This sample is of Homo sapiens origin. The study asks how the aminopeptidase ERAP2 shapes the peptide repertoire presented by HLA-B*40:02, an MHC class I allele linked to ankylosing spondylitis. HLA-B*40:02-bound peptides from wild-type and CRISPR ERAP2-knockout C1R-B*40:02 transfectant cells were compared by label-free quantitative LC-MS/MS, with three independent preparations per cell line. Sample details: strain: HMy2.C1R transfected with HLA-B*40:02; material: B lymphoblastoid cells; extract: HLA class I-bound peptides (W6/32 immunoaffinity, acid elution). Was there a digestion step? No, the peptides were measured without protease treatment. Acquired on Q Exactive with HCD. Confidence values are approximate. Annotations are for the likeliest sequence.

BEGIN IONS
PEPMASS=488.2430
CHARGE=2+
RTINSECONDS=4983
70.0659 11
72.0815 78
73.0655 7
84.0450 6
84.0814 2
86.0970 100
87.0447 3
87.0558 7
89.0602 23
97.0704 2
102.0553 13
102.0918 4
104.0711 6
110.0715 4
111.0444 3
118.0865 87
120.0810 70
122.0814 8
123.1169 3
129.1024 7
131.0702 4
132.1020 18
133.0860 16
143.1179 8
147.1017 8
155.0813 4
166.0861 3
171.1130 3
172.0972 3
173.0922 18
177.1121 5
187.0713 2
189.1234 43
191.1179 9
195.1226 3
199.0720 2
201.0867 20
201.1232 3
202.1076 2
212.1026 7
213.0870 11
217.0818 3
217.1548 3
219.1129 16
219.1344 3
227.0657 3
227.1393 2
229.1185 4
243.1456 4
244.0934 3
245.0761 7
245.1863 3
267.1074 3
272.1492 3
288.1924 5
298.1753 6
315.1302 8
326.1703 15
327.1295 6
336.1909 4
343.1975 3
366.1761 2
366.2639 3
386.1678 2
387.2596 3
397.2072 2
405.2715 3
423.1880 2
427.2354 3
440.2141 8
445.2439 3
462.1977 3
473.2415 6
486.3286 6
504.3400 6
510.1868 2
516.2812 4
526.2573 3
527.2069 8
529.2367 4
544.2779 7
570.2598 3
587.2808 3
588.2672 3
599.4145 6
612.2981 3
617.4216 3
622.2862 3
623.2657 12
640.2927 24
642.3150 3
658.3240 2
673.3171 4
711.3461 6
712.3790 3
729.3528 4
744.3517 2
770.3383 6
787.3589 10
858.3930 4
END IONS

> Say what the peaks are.
86.10 (imm. L/I), 118.09 (y_1), 72.08 (imm. V), 120.08 (imm. F), 189.12 (y_2), 640.29 (b_6), 201.09 (b_2), 173.09 (a_2), 219.11 (FA internal), 326.17 (PDI internal), 102.06 (imm. E), 623.27 (b_6-NH3), 213.09 (PD internal), 70.07 (imm. P), 787.36 (b_7), 191.12 (FA-CO internal), 440.21 (NPDI internal), 315.13 (b_3), 527.21 (b_5), 212.10 (NP internal), 544.28 (PDIFA internal), 87.06 (imm. N), 84.05 (imm. E-H2O), 473.24 (PDIF internal), 327.13 (NPD internal), 770.34 (b_7-NH3), 858.39 (b_8), 229.12 (DI internal), 336.19 (y_3), 201.12 (DI-CO internal), 244.09 (EN internal), 612.30 (a_6), 171.11 (y_2-H2O), 622.29 (b_6-H2O), 510.19 (b_5-NH3)

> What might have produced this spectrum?
- AENPDIFAV (prob. 0.99)

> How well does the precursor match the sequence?
The error is +0.5 ppm relative to the theoretical m/z of 488.2427.